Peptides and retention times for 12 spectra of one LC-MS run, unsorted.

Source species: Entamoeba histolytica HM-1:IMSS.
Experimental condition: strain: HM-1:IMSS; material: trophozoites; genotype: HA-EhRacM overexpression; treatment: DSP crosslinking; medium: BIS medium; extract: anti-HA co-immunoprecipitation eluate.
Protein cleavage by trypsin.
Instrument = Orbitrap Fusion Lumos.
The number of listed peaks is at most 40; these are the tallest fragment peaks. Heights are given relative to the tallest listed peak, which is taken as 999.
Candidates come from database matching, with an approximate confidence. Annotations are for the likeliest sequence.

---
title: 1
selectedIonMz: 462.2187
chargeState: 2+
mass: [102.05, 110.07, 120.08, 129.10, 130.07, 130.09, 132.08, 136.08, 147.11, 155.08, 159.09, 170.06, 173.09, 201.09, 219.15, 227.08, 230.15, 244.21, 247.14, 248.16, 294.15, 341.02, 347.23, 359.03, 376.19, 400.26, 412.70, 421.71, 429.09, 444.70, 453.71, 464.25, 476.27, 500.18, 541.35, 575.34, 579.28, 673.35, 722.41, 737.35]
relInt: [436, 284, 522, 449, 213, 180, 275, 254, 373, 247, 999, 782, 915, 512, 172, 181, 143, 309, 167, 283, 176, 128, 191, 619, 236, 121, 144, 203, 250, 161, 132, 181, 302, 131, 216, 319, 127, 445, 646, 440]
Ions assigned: {"147.11": "y1", "294.15": "y2", "464.25": "y4", "579.28": "y5", "737.35": "y7", "129.10": "y1-H2O", "130.09": "y1-NH3", "230.15": "y2-CH4SO", "400.26": "y4-CH4SO", "673.35": "y7-CH4SO", "453.71": "p-NH3++", "159.09": "immonium W"}
Matches:
1. WGTDGLM(ox)K: 0.99
Retention time: 41.2 min

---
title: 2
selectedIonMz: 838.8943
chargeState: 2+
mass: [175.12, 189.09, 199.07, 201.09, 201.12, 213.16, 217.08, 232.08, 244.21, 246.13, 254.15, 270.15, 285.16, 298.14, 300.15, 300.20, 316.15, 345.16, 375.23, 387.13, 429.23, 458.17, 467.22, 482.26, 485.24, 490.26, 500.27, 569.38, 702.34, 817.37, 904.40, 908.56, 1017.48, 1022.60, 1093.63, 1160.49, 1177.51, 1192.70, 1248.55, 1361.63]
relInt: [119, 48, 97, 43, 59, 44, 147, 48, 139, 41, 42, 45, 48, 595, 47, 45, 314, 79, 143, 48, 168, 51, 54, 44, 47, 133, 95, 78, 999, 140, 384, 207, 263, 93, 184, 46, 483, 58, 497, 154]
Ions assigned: {"175.12": "y1", "375.23": "y3", "490.26": "y4", "702.34": "y6", "817.37": "y7", "904.40": "y8", "1017.48": "y9", "1177.51": "y10", "1248.55": "y11", "1361.63": "y12", "217.08": "b2", "316.15": "b3", "429.23": "b4", "500.27": "b5", "1160.49": "y10-NH3", "199.07": "b2-H2O", "298.14": "b3-H2O", "482.26": "b5-H2O", "189.09": "a2", "201.12": "internal TV", "213.16": "internal VL", "232.08": "internal AC(cam)", "345.16": "internal LAC(cam)"}
Matches:
1. DTVLAC(cam)LSDPDDSLR: 0.99
Retention time: 68.2 min

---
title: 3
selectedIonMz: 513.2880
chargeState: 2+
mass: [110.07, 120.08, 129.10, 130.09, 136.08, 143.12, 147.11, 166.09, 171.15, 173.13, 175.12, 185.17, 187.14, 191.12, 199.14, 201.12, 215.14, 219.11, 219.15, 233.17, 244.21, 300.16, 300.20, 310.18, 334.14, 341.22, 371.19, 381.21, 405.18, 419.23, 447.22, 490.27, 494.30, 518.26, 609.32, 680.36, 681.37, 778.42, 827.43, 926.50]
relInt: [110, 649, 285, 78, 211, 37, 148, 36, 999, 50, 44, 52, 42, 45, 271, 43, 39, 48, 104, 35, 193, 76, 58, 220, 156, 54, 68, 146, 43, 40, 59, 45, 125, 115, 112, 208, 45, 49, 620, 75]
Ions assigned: {"147.11": "y1", "310.18": "y2", "381.21": "y3", "494.30": "y4", "609.32": "y5", "680.36": "y6", "827.43": "y7", "926.50": "y8", "199.14": "b2", "129.10": "y1-H2O", "130.09": "y1-NH3", "171.15": "a2", "191.12": "internal FA-CO", "219.11": "internal FA", "300.16": "internal ADL", "334.14": "internal FAD", "371.19": "internal ADLA", "447.22": "internal FADL", "120.08": "immonium F", "136.08": "immonium Y"}
Matches:
1. VVFADLAYK: 0.99
Retention time: 62.3 min

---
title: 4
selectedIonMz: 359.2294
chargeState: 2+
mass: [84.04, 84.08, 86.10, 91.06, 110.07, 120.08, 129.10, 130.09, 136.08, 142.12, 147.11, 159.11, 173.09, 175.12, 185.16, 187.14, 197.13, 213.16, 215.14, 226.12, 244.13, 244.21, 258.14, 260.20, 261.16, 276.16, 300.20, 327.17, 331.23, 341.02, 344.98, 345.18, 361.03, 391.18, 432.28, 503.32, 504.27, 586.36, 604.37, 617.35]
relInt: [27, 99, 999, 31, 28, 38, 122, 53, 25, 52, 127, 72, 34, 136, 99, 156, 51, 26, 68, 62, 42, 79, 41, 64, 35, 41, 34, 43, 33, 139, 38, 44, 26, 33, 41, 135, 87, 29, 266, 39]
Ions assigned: {"147.11": "y1", "260.20": "y2", "331.23": "y3", "432.28": "y4", "503.32": "y5", "604.37": "y6", "215.14": "b2", "129.10": "y1-H2O", "130.09": "y1-NH3", "586.36": "y6-H2O", "197.13": "b2-H2O", "187.14": "a2", "173.09": "internal TA", "226.12": "internal ATA-H2O", "244.13": "internal ATA", "345.18": "internal TATA", "84.08": "immonium K-NH3", "86.10": "immonium L/I"}
Matches:
1. ITATALK: 0.99
Retention time: 30.9 min

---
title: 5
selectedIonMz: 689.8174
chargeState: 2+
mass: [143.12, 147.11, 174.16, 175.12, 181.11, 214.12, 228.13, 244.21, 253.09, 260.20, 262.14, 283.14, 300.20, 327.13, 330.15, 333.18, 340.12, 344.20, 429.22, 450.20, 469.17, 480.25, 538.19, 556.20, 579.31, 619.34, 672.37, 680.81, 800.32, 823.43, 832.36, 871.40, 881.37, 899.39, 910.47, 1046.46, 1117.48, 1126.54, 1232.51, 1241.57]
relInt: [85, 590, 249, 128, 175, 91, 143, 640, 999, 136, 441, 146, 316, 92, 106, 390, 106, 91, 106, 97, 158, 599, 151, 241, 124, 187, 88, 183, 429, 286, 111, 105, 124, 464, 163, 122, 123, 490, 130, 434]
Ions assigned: {"147.11": "y1", "262.14": "y2", "333.18": "y3", "480.25": "y4", "579.31": "y5", "823.43": "y7", "910.47": "y8", "1126.54": "y10", "1241.57": "y11", "253.09": "b2", "340.12": "b3", "469.17": "b4", "556.20": "b5", "327.13": "b6++", "800.32": "b7", "899.39": "b8", "450.20": "b8++", "1046.46": "b9", "1117.48": "b10", "1232.51": "b11", "538.19": "b5-H2O", "881.37": "b8-H2O", "871.40": "a8", "680.81": "p-H2O++", "344.20": "internal PFV"}
Matches:
1. HDSESPFVFADK: 0.99
Retention time: 54.7 min

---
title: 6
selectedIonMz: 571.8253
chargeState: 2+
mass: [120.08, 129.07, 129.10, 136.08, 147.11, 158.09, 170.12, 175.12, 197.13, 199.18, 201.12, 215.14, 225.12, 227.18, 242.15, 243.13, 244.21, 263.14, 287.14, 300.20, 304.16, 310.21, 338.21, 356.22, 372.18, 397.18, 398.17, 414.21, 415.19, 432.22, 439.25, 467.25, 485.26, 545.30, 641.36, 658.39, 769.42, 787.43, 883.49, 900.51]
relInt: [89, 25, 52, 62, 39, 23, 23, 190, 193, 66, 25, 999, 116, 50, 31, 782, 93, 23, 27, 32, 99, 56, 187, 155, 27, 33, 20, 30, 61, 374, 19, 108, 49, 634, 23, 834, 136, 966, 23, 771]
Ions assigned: {"175.12": "y1", "304.16": "y2", "432.22": "y3", "545.30": "y4", "658.39": "y5", "787.43": "y6", "900.51": "y7", "243.13": "b2", "356.22": "b3", "485.26": "b4", "158.09": "y1-NH3", "287.14": "y2-NH3", "414.21": "y3-H2O", "415.19": "y3-NH3", "641.36": "y5-NH3", "769.42": "y6-H2O", "883.49": "y7-NH3", "225.12": "b2-H2O", "338.21": "b3-H2O", "467.25": "b4-H2O", "215.14": "a2", "199.18": "internal LL-CO", "227.18": "internal LL", "242.15": "internal IQ"}
Matches:
1. ELLELIQER: 0.99
Retention time: 67.9 min

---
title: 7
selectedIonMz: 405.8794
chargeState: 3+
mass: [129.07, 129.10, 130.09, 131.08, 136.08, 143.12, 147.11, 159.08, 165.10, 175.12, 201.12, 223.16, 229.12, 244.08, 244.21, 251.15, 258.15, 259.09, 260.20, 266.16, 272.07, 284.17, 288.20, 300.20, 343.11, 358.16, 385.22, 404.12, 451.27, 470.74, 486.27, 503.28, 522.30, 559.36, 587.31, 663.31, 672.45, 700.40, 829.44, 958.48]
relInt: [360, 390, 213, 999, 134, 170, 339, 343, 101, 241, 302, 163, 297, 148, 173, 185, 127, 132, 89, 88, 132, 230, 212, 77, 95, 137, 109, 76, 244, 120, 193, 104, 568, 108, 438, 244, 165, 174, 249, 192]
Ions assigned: {"147.11": "y1", "284.17": "y2", "385.22": "y3", "486.27": "y4", "587.31": "y5", "700.40": "y6", "829.44": "y7", "958.48": "y8", "159.08": "b2", "258.15": "b3", "129.10": "y1-H2O", "130.09": "y1-NH3", "266.16": "y2-H2O", "470.74": "y8-H2O++", "131.08": "a2", "201.12": "internal VE-CO", "229.12": "internal VE", "259.09": "internal EE", "358.16": "internal VEE"}
Matches:
1. SAVEEITTTHK: 0.99
Retention time: 31.8 min

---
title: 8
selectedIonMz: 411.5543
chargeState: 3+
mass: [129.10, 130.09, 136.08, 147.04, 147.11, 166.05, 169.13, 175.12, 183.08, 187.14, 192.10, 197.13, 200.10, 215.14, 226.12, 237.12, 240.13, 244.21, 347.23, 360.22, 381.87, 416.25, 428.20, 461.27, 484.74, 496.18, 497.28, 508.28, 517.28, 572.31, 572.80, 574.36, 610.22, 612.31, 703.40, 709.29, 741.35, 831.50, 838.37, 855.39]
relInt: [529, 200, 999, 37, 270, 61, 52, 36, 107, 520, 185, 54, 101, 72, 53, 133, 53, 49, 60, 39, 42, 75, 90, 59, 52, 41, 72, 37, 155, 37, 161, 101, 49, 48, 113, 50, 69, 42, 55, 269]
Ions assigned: {"147.11": "y1", "347.23": "y3", "461.27": "y4", "574.36": "y5", "703.40": "y6", "831.50": "y7", "416.25": "y7++", "517.28": "y9++", "200.10": "b2", "129.10": "y1-H2O", "130.09": "y1-NH3", "508.28": "y9-H2O++", "572.31": "y10-H2O++", "572.80": "y10-NH3++", "183.08": "b2-NH3"}
Matches:
1. AQSDKELNSLK: 0.99
Likely also present: YTINEDHNVK (3+), giving y3 360.22, y4 497.28, y5 612.31, y6 741.35, y7 855.39
Retention time: 29.4 min

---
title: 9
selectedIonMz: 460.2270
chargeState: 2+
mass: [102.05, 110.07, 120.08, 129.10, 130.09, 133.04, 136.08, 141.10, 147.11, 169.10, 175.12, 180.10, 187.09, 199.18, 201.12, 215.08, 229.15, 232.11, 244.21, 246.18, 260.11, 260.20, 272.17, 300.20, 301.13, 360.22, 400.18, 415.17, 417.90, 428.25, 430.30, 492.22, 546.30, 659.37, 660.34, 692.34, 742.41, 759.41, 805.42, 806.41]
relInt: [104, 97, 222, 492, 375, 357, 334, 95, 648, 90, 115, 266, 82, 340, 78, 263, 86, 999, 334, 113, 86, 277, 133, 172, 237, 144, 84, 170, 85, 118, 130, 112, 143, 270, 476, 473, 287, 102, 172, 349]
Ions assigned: {"147.11": "y1", "246.18": "y2", "360.22": "y3", "546.30": "y4", "660.34": "y5", "759.41": "y6", "260.11": "b2", "129.10": "y1-H2O", "130.09": "y1-NH3", "229.15": "y2-NH3", "133.04": "a1", "232.11": "a2", "415.17": "internal NWN"}
Matches:
1. C(cam)VNWNVK: 0.99
Retention time: 41.1 min

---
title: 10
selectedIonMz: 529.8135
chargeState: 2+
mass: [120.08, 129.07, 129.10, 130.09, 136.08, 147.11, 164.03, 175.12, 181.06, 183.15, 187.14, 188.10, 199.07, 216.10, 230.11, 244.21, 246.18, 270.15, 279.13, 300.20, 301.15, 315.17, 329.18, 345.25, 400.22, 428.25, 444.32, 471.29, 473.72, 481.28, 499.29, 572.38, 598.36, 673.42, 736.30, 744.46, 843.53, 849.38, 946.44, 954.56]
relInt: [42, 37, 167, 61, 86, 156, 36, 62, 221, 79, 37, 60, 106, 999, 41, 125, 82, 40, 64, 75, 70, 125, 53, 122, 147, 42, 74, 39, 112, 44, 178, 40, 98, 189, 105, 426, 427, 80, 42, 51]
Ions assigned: {"147.11": "y1", "246.18": "y2", "345.25": "y3", "444.32": "y4", "572.38": "y5", "673.42": "y6", "744.46": "y7", "843.53": "y8", "216.10": "b2", "315.17": "b3", "129.10": "y1-H2O", "130.09": "y1-NH3", "954.56": "y9-NH3", "199.07": "b2-NH3", "188.10": "a2", "230.11": "internal TQ", "301.15": "internal ATQ", "329.18": "internal TQV", "400.22": "internal QVAT", "428.25": "internal TQVV"}
Matches:
1. SQVATQVVVK: 0.99
Retention time: 35.0 min

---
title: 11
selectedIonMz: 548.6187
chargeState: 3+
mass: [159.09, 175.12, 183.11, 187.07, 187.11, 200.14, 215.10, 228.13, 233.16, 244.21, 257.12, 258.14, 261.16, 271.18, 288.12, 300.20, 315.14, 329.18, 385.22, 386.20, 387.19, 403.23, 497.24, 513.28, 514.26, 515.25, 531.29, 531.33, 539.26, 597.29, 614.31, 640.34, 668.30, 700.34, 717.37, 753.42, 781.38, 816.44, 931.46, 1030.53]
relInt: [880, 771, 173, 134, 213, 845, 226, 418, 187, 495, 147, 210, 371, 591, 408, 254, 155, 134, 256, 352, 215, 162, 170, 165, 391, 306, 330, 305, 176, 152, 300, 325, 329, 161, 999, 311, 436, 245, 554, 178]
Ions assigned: {"403.23": "y3", "531.29": "y4", "717.37": "y5", "816.44": "y6", "931.46": "y7", "1030.53": "y8", "228.13": "b2", "329.18": "b3", "386.20": "b4", "515.25": "b5", "614.31": "b6", "258.14": "y2-NH3", "385.22": "y3-H2O", "513.28": "y4-H2O", "514.26": "y4-NH3", "700.34": "y5-NH3", "497.24": "b5-H2O", "597.29": "b6-NH3", "200.14": "a2", "187.07": "internal GE", "187.11": "internal VD-CO", "215.10": "internal VD", "257.12": "internal QQ", "288.12": "internal TGE", "315.14": "internal WQ", "387.19": "internal TGEV", "159.09": "immonium W"}
Matches:
1. NLTGEVVDVWQQQK: 0.99
Retention time: 67.7 min

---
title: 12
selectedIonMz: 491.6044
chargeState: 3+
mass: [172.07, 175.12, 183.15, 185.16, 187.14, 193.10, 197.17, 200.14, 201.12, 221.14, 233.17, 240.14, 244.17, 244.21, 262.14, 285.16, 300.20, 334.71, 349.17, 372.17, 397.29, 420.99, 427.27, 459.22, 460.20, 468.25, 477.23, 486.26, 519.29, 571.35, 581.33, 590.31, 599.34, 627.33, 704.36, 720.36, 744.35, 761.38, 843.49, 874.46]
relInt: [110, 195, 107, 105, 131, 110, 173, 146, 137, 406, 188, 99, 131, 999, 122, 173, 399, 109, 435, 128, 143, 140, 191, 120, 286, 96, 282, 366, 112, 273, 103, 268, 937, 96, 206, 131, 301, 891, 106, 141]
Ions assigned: {"262.14": "y2", "349.17": "y3", "477.23": "y4", "590.31": "y5", "704.36": "y6", "761.38": "y7", "874.46": "y8", "486.26": "b4", "599.34": "b5", "459.22": "y4-H2O", "460.20": "y4-NH3", "744.35": "y7-NH3", "468.25": "b4-H2O", "581.33": "b5-H2O", "571.35": "a5", "172.07": "internal GN", "285.16": "internal LGN", "372.17": "internal EEI"}
Matches:
1. KVEEILGNLQSDK: 0.99
Retention time: 51.0 min